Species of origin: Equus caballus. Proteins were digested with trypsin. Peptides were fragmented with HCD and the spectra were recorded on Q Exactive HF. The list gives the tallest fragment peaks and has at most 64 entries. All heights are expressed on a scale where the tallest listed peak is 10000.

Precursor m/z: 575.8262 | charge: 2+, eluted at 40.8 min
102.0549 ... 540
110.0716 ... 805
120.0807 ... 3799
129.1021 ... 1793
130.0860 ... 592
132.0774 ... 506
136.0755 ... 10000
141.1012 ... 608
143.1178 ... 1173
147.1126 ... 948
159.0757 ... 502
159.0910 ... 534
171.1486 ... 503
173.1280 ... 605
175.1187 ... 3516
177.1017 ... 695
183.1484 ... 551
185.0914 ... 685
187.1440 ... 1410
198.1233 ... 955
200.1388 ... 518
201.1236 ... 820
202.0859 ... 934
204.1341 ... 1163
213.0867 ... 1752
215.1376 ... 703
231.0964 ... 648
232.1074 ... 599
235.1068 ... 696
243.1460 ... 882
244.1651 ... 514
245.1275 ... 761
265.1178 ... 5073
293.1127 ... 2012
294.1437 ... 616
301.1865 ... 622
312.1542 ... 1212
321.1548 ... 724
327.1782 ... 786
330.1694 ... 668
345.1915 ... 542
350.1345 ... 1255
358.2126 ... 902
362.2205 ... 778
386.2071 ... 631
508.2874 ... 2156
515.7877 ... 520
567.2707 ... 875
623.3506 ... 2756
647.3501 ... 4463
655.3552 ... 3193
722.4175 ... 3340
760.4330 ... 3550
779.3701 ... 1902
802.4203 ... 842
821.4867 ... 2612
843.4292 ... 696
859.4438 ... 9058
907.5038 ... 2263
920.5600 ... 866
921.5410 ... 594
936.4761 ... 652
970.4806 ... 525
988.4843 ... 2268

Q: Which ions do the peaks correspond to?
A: 102.0549 = a1+, 120.0807 = immonium F, 175.1187 = y1+, 213.0867 = b2-H2O+, 231.0964 = b2+, 245.1275 = y2-NH3+, 312.1542 = b3-H2O+, 330.1694 = b3+, 623.3506 = y5+, 722.4175 = y6+, 821.4867 = y7+, 920.5600 = y8+

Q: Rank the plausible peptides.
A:
  ETVVVTLFSR | secure
Further peaks fit a co-eluting peptide: YEGFFGLYR/2 at m/z 576.28, with 293.1127 = b2+, 350.1345 = b3+, 508.2874 = y4+, 655.3552 = y5+, 802.4203 = y6+, 859.4438 = y7+, 988.4843 = y8+